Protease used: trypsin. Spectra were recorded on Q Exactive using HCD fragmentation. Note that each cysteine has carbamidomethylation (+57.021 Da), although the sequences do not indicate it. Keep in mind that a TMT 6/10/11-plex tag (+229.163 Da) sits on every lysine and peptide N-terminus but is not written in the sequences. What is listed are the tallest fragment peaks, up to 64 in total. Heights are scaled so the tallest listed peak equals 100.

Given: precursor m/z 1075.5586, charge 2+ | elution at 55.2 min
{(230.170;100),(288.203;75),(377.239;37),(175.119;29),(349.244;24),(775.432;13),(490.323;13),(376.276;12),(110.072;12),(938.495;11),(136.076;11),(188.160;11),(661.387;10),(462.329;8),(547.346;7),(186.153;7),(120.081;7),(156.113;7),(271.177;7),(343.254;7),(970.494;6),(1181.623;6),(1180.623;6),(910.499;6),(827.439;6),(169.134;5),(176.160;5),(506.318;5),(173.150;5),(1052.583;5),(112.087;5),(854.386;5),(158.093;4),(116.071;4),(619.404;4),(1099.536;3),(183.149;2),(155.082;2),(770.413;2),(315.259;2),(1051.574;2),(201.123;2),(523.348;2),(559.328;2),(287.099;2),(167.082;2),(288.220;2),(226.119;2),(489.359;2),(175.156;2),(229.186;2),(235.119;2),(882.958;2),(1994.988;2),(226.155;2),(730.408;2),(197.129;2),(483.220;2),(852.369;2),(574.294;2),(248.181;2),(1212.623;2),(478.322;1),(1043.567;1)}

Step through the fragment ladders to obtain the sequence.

The neutral mass calculated from the precursor m/z 1075.5586 and charge 2+ is 2149.103 Da.

y series read C-terminus first; origin at water plus a proton (19.018):
y1 175.119: +156.101 = R
y2 288.203: +113.084 = L/I
y? 574.294: +286.091 = an open gap
y? 770.413: +196.119 = a gap (could be P + V, in either order)
y? 827.439: +57.026 = G
y? 970.494: +143.055 = E(+14.02)
y? 1099.536: +129.042 = E
y? 1212.623: +113.087 = L/I
Subtract the last y ion from the whole peptide (MH+): 937.49 = an open gap

From the N-terminus, the b series, with one proton (1.007) as its origin:
b1 377.239: +376.232 = F with the terminal +229.16
b2 490.323: +113.084 = L/I
b3 547.346: +57.023 = G
b4 661.387: +114.041 = N
b5 775.432: +114.045 = N
b6 938.495: +163.063 = Y
b7 1051.574: +113.079 = L/I
b8 1180.623: +129.049 = E

Reading, N- to C-terminus: FLGNNYLEE(me)G[gap 196.119][gap 286.091]LR (unresolved stretches are given as masses). L = Leu or Ile.

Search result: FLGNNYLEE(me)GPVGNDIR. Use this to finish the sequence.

The gap of 196.119 is PV, calculated 196.121.
The gap of 286.091 is GND, calculated 286.091.
Calculated mass 2149.101 Da; observed 2149.103 Da.

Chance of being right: 90%
Ion assignments: [(230.17, "tag ion"), (288.20, "y2"), (377.24, "b1"), (175.12, "y1"), (349.24, "a1"), (775.43, "b5"), (490.32, "b2"), (938.50, "b6"), (136.08, "imm. Y"), (661.39, "b4"), (462.33, "a2"), (547.35, "b3"), (120.08, "imm. F"), (271.18, "y2-NH3"), (970.49, "y9"), (1181.62, "b8 13C"), (1180.62, "b8"), (910.50, "a6"), (827.44, "y8"), (169.13, "int PV-CO"), (112.09, "imm. R-NH3"), (158.09, "y1-NH3"), (1099.54, "y10"), (155.08, "int GP"), (770.41, "y7"), (1051.57, "b7"), (287.10, "int GND"), (197.13, "int PV"), (483.22, "int PVGND"), (574.29, "y5"), (1212.62, "y11")]